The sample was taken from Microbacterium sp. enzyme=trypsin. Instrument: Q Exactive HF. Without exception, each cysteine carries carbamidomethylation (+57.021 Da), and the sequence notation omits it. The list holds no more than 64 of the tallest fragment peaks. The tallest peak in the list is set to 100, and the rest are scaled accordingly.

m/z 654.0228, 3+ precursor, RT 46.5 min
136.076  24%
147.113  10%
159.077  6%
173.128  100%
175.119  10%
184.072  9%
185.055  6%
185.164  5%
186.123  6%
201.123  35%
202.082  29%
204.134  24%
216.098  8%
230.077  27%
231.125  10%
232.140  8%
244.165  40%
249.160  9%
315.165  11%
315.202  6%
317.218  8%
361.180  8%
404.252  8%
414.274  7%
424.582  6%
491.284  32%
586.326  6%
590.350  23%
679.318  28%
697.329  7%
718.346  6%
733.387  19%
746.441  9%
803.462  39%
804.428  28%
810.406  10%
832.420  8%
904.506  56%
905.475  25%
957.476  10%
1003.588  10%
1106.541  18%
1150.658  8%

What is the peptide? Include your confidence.
NDTTKHIFVTGGVVSSLGK 0.99

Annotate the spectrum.
147.113 (y1), 159.077 (TG internal), 186.123 (y2-H2O), 202.082 (a2), 204.134 (y2), 216.098 (TGG internal), 230.077 (b2), 317.218 (y3), 404.252 (y4), 491.284 (y5), 590.350 (y6), 679.318 (b6-H2O), 697.329 (b6), 746.441 (y8), 803.462 (y9), 810.406 (b7), 904.506 (y10), 957.476 (b8), 1003.588 (y11), 1150.658 (y12)
Further peaks fit a co-eluting peptide: SINSTAFGDVAPK, 2+, precursor 653.84. Ions: 201.123 (b2), 244.165 (y2), 315.165 (b3), 315.202 (y3), 414.274 (y4), 733.387 (y7), 804.428 (y8), 905.475 (y9), 1106.541 (y11)